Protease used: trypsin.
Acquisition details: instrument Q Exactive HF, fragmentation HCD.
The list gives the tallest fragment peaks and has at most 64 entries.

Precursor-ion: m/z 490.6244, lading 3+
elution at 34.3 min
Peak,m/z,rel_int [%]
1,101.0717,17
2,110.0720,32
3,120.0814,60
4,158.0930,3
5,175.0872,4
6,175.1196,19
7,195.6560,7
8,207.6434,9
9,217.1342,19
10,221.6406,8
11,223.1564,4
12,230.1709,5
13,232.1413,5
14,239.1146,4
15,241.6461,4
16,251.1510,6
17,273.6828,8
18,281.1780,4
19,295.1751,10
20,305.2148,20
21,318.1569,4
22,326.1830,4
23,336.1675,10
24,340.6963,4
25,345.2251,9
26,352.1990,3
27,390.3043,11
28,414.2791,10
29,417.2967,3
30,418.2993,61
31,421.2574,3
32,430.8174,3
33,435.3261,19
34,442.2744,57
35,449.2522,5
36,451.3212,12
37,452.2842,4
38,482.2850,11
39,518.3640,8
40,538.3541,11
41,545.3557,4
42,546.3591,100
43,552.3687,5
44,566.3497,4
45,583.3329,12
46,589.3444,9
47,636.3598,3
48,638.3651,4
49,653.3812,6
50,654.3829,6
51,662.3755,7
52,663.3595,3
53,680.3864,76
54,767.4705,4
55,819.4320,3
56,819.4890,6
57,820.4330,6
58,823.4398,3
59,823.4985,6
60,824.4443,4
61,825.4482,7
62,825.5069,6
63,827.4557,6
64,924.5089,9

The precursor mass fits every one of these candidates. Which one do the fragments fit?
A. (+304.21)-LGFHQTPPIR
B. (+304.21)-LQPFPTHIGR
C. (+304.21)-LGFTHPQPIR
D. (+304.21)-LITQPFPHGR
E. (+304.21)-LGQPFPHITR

Pick B, (+304.21)-LQPFPTHIGR. Matches (b and y ions) = 2 for A, 12 for B, 2 for C, 3 for D and 2 for E.

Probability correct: 99%
Annotated peaks: 546.3591 -> b2, 680.3864 -> y6, 418.2993 -> b1, 120.0814 -> F immonium, 110.0720 -> H immonium, 305.2148 -> whole tag, 175.1196 -> y1, 101.0717 -> Q immonium, 583.3329 -> y5, 390.3043 -> a1, 482.2850 -> y4, 336.1675 -> int(PTH), 924.5089 -> y8, 345.2251 -> y3, 518.3640 -> a2, 662.3755 -> y6-H2O, 251.1510 -> int(HI), 827.4557 -> y7, 449.2522 -> int(PTHI), 232.1413 -> y2, 241.6461 -> y4(2+), 223.1564 -> int(HI-CO), 239.1146 -> int(TH), 318.1569 -> int(PTH-H2O), 340.6963 -> y6(2+), 663.3595 -> y6-NH3, 158.0930 -> y1-NH3, 352.1990 -> int(THI)